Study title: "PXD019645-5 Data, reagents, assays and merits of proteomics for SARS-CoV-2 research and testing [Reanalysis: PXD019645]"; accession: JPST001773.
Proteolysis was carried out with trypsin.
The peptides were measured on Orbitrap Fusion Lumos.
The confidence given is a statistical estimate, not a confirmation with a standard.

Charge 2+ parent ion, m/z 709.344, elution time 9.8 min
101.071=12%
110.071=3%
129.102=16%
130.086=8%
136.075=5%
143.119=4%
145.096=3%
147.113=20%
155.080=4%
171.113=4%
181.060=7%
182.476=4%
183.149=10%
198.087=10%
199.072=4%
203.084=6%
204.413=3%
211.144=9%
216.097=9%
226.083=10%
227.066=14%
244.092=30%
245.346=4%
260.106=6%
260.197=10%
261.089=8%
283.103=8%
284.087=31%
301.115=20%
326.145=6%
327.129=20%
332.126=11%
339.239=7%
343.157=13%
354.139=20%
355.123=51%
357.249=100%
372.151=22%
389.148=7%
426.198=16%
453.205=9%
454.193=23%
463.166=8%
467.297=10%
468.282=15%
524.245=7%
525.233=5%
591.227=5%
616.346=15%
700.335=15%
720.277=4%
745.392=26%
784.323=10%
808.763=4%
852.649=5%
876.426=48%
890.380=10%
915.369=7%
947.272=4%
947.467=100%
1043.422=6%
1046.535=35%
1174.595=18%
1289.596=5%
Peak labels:
y1: 147.113
y2: 260.197
y3: 357.249
y5: 616.346
y6: 745.392
y7: 876.426
y8: 947.467
y9: 1046.535
y11: 1174.595
b2: 244.092
b3: 301.115
b4: 372.151
y1-H2O: 129.102
y1-NH3: 130.086
y3-H2O: 339.239
y4-H2O: 467.297
y4-NH3: 468.282
b2-H2O: 226.083
b2-NH3: 227.066
b3-H2O: 283.103
b3-NH3: 284.087
b4-H2O: 354.139
b4-NH3: 355.123
b5-H2O: 453.205
b5-NH3: 454.193
b6-H2O: 524.245
b6-NH3: 525.233
b8-H2O: 784.323
b9-H2O: 915.369
b10-H2O: 1043.422
a1: 101.071
a2: 216.097
precursor-H2O 2+: 700.335
int AV-CO: 143.119
int AV: 171.113
int PL-CO: 183.149
int AM: 203.084
int PL: 211.144
int MQ: 260.106
int ME: 261.089
int AME: 332.126
int EMQ: 389.148
int AMEM: 463.166
Candidate sequences: {"QDGAVAMEMQPLK": 0.99}
Modified residues: none | Elemental formula: C59H100N16O20S2 | Calculated mass: 1416.6741 Da | Matched intensity: 85% | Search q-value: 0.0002 | Order taken from the database: Q1-D2, M9-Q10